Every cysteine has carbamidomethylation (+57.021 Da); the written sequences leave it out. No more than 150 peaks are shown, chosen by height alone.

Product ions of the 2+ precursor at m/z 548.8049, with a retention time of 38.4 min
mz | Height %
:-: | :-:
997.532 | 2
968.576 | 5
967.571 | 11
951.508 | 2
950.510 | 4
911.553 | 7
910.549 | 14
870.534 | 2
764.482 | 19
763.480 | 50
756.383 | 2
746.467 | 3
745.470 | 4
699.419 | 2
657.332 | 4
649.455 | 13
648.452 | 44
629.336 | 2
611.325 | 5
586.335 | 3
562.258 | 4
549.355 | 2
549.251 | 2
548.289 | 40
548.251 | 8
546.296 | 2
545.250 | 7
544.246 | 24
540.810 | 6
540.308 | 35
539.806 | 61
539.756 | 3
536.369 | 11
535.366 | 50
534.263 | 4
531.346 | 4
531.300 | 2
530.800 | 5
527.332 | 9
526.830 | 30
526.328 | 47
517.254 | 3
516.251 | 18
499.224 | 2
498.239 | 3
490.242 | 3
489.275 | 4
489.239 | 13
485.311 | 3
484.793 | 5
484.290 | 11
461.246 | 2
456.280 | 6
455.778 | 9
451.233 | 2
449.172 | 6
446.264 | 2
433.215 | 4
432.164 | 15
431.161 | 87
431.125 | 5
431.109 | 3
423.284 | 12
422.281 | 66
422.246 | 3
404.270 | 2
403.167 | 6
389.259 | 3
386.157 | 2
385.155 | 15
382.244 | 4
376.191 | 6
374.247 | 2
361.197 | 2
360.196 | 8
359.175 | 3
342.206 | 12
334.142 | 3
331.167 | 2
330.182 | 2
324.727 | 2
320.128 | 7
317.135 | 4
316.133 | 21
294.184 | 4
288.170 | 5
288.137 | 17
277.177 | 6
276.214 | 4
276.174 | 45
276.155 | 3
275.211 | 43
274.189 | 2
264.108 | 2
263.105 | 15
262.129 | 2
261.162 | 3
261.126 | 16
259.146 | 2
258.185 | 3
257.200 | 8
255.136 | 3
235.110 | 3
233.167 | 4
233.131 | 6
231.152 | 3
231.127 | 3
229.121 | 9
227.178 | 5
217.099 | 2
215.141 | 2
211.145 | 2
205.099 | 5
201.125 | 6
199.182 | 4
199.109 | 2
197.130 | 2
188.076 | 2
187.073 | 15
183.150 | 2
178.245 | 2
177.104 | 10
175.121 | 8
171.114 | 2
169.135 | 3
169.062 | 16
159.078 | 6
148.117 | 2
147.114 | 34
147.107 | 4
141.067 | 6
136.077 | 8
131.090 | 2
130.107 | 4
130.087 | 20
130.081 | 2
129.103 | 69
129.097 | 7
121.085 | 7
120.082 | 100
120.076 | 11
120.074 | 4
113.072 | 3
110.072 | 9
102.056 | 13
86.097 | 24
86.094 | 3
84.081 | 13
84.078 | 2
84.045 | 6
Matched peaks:
147.114 y1
275.211 y2
422.281 y3
535.366 y4
648.452 y5
324.727 y5^2
763.480 y6
382.244 y6^2
910.549 y7
455.778 y7^2
967.571 y8
484.290 y8^2
187.073 b2
334.142 b3
449.172 b4
562.258 b5
950.510 b8
129.103 y1-H2O
130.087 y1-NH3
257.200 y2-H2O
258.185 y2-NH3
404.270 y3-H2O
745.470 y6-H2O
169.062 b2-H2O
316.133 b3-H2O
431.161 b4-H2O
544.246 b5-H2O
657.332 b6-H2O
102.056 a1
159.078 a2
534.263 a5
539.806 p-H2O^2
177.104 int(GF-CO)
199.182 int(LI-CO)
201.125 int(DL-CO)
205.099 int(GF)
227.178 int(LI)
229.121 int(DL)
233.167 int(IF-CO)
235.110 int(FD-CO)
261.162 int(IF)
263.105 int(FD)
276.174 int(FK)
320.128 int(GFD)
342.206 int(DLI)
374.247 int(LIF)
376.191 int(FDL)
389.259 int(IFK)
433.215 int(GFDL)
489.275 int(FDLI)
84.045 Imm-E-H2O
84.081 Imm-K-NH3
86.097 Imm-L/I
120.082 Imm-F
121.085 Imm-F M+1
130.107 y1-H2O M+1
131.090 y1-NH3 M+1
148.117 y1 M+1
188.076 b2 M+1
264.108 int(FD) M+1
276.214 y2 M+1
277.177 int(FK) M+1
317.135 b3-H2O M+1
423.284 y3 M+1
432.164 b4-H2O M+1
456.280 y7^2 M+1
484.793 y8^2 M+1
536.369 y4 M+1
540.308 p-H2O^2 M+1
540.810 p-H2O^2 M+2
545.250 b5-H2O M+1
649.455 y5 M+1
746.467 y6-H2O M+1
764.482 y6 M+1
911.553 y7 M+1
951.508 b8 M+1
968.576 y8 M+1
Plausible peptides:
1. EGFDLIFKK (99%)
PTMs: none | Chemical formula: C53H81N11O14 | Precursor mass error: -1.1 ppm | Intensity explained: 74% | Bonds covered: 8 of 8 | Protein match: Protein GrpE (grpE, A0A2D3NEK7) | Precursor neutral mass: 1095.595 Da | Order not shown by the fragments: none

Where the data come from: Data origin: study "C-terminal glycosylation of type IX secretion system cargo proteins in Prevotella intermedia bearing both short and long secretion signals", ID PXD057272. Species of origin: Prevotella intermedia ATCC 25611 = DSM 20706. The digestion used trypsin. Mass spectrometer used: Orbitrap Fusion Lumos.